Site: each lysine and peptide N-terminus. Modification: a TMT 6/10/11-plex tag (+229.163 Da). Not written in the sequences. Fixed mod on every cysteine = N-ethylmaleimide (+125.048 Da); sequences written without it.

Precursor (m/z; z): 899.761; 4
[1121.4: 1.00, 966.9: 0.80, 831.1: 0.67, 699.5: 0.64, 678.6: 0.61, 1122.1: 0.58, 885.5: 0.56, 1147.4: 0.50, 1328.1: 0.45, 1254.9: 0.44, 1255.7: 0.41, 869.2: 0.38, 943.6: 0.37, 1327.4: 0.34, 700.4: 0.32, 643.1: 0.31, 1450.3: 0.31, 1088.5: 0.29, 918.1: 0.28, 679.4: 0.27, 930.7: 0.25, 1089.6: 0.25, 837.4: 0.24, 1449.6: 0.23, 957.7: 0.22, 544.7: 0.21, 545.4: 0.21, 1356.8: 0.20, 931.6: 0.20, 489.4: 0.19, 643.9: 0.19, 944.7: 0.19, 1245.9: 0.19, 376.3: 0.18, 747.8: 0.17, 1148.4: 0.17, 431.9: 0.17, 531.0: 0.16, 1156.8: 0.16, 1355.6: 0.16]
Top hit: FAREEIIPVAPEYDKSGEYPFPLIK
P(correct): 90%
Elemental formula: C162[13C]12H266N33[15N]3O45
Backbone bonds with an ion: 9 of 24
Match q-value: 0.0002
Source protein: Medium-chain specific acyl-CoA dehydrogenase, mitochondrial (Acadm, P45952)
Residues the ladder does not order: F1-E5, P8-V9, P11-D14, K15-Y19, P20-F21, P22-L23
Fragment annotation: 376.3 is y1; 431.9 is b5^2; 489.4 is y2; 544.7 is b7^2; 643.1 is b9^2; 678.6 is b10^2; 699.5 is y4; 700.4 is y4 M+1; 747.8 is y15^3; 869.2 is y11^2; 885.5 is b19^3; 930.7 is b14^2; 943.6 is y6; 944.7 is y6 M+1; 1088.5 is b7; 1121.4 is y15^2; 1156.8 is y16^2; 1245.9 is b18^2 or y18-H2O^2; 1254.9 is y18^2; 1327.4 is b19^2; 1355.6 is b10; 1449.6 is b21^2

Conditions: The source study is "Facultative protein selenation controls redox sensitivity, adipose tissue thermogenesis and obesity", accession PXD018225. The sample analysed here came from Mus musculus. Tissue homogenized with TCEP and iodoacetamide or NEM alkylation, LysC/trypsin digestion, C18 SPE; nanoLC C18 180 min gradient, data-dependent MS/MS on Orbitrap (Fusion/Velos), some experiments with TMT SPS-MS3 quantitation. Digestion protease: trypsin. Which instrument and fragmentation? LTQ Orbitrap Velos and CID. Expect fragment mass errors of up to 0.5 m/z.